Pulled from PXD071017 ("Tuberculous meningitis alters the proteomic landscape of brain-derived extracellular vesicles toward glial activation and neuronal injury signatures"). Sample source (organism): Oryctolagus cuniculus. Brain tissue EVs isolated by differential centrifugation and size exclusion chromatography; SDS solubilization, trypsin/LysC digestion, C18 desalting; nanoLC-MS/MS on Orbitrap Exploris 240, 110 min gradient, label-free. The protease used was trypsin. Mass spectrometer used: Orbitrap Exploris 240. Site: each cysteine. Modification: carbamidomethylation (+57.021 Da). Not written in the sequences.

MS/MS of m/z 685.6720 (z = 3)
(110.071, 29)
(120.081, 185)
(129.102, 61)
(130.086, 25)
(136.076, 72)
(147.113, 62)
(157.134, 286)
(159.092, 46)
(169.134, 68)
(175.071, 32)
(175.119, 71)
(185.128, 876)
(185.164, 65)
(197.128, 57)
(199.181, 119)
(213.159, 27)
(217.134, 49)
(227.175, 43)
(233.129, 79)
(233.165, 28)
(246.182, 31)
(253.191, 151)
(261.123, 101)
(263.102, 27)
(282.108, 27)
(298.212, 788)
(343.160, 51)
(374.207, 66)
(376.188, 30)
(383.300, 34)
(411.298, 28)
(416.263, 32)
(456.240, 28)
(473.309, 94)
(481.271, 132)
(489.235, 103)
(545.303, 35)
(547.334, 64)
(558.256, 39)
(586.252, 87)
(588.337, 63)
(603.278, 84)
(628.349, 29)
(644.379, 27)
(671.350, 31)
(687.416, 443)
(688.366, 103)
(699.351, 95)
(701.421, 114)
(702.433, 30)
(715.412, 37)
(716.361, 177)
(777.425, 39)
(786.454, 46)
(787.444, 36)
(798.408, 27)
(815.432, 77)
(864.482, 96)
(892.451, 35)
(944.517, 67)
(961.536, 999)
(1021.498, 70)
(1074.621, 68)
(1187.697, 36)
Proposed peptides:
  DSPVLFDFIEDTEPFRK 90%
Elemental formula: C95H139N21O30
Calculated mass: 2053.9997 Da
Precursor mass error: -2.7 ppm
Intensity explained: 9%
Backbone bonds with an ion: 5 of 16
Organism: Oryctolagus cuniculus
Precursor neutral mass: 2053.994 Da
Annotation:
(110.071, 29) "?"
(120.081, 185) "immonium F"
(129.102, 61) "y1-H2O"
(130.086, 25) "y1-NH3"
(136.076, 72) "?"
(147.113, 62) "y1"
(157.134, 286) "?"
(159.092, 46) "?"
(169.134, 68) "?"
(175.071, 32) "a2"
(175.119, 71) "?"
(185.128, 876) "?"
(185.164, 65) "?"
(197.128, 57) "?"
(199.181, 119) "?"
(213.159, 27) "?"
(217.134, 49) "y3-NH3(2+)"
(227.175, 43) "?"
(233.129, 79) "?"
(233.165, 28) "?"
(246.182, 31) "?"
(253.191, 151) "?"
(261.123, 101) "?"
(263.102, 27) "?"
(282.108, 27) "b3-H2O"
(298.212, 788) "?"
(343.160, 51) "?"
(374.207, 66) "?"
(376.188, 30) "?"
(383.300, 34) "?"
(411.298, 28) "?"
(416.263, 32) "?"
(456.240, 28) "?"
(473.309, 94) "?"
(481.271, 132) "?"
(489.235, 103) "?"
(545.303, 35) "?"
(547.334, 64) "y4"
(558.256, 39) "?"
(586.252, 87) "?"
(588.337, 63) "?"
(603.278, 84) "?"
(628.349, 29) "?"
(644.379, 27) "?"
(671.350, 31) "?"
(687.416, 443) "?"
(688.366, 103) "?"
(699.351, 95) "?"
(701.421, 114) "?"
(702.433, 30) "?"
(715.412, 37) "?"
(716.361, 177) "?"
(777.425, 39) "y6"
(786.454, 46) "?"
(787.444, 36) "?"
(798.408, 27) "?"
(815.432, 77) "?"
(864.482, 96) "?"
(892.451, 35) "y7"
(944.517, 67) "?"
(961.536, 999) "?"
(1021.498, 70) "y8"
(1074.621, 68) "?"
(1187.697, 36) "?"
Another precursor seems to contribute: ALLIPYLDNLVK, 2+, precursor 686.42. Ions: b2 185.128, y2 246.182, b3 298.212, b4 411.298, y4 473.309, y5 588.337, y6 701.421, y7 864.482, y8 961.536, y9 1074.621, y10 1187.697